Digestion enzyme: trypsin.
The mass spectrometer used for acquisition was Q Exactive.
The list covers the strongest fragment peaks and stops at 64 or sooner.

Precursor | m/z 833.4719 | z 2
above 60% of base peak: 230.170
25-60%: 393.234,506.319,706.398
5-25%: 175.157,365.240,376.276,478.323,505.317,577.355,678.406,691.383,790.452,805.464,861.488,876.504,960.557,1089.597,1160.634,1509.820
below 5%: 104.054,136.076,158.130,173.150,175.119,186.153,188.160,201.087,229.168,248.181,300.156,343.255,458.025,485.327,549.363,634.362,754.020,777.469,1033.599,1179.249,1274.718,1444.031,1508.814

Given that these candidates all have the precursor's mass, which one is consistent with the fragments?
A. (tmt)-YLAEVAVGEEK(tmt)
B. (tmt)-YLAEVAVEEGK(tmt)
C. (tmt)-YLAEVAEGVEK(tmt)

The peptide is (tmt)-YLAEVAVGEEK(tmt) (A). Matched ions (b and y): 15 for A, 13 for B and 13 for C.

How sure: 99%
Ions assigned: 376.276 (y1); 505.317 (y2); 634.362 (y3); 691.383 (y4); 790.452 (y5); 861.488 (y6); 960.557 (y7); 1089.597 (y8); 1160.634 (y9); 393.234 (b1); 506.319 (b2); 577.355 (b3); 706.398 (b4); 805.464 (b5); 876.504 (b6); 365.240 (a1); 478.323 (a2); 549.363 (a3); 678.406 (a4); 777.469 (a5); 201.087 (int AE); 300.156 (int AEV); 136.076 (immonium Y); 230.170 (tag ion)